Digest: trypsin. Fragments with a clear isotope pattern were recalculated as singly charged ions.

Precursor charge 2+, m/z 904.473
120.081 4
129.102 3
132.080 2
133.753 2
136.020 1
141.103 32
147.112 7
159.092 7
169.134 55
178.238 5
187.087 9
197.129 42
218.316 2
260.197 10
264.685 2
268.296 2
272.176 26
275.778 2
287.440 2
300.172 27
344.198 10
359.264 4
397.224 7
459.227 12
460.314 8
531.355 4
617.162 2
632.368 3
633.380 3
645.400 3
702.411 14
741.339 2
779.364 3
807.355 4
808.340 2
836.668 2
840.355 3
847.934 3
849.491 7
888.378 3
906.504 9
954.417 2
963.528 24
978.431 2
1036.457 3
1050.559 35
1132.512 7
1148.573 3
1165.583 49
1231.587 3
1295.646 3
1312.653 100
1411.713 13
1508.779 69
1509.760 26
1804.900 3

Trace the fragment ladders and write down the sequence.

The precursor appears at m/z 904.473 with charge 2+; its neutral mass is 1806.931 Da.

In the y series, reading runs from the C-terminus and begins at water plus a proton (19.018):
y1 147.112: +128.094 = K
y2 260.197: +113.085 = L/I
y3 359.264: +99.067 = V
y4 460.314: +101.050 = T
y5 531.355: +71.041 = A
y6 645.400: +114.045 = N
y7 702.411: +57.011 = G
y8 849.491: +147.080 = F
y9 906.504: +57.013 = G
y10 963.528: +57.024 = G
y11 1050.559: +87.031 = S
y12 1165.583: +115.024 = D
y13 1312.653: +147.070 = F
y14 1411.713: +99.060 = V
y15 1508.779: +97.066 = P
Beyond the last y ion, up to the whole peptide (MH+): 299.16 = a gap that could be L/I + W

b series from the N-terminal end, starting value H+ (1.007):
b2 300.172: +299.165 = a gap that could be L/I + W
b3 397.224: +97.052 = P

From these steps alone: {299.165}PVFDSGGFGNATVLK. I and L are not distinguished.

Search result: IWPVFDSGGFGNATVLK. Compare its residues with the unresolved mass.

The gap of 299.165 is IW, calculated 299.163.
The peptide's calculated mass is 1806.930 Da.

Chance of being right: 99%
Assignments: {"y13": 1312.653, "y15": 1508.779, "int(PV-CO)": 169.134, "y12": 1165.583, "int(PV)": 197.129, "y11": 1050.559, "b2": 300.172, "a2": 272.176, "y10": 963.528, "y7": 702.411, "y14": 1411.713, "int(PVFD)": 459.227, "y2": 260.197, "int(PVF)": 344.198, "y9": 906.504, "y4": 460.314, "y8": 849.491, "y1": 147.112, "b3": 397.224, "Imm-W": 159.092, "y5": 531.355, "y3": 359.264, "Imm-F": 120.081, "y13-NH3": 1295.646, "y1-H2O": 129.102, "y12-NH3": 1148.573, "y6": 645.400, "y16 2+": 847.934}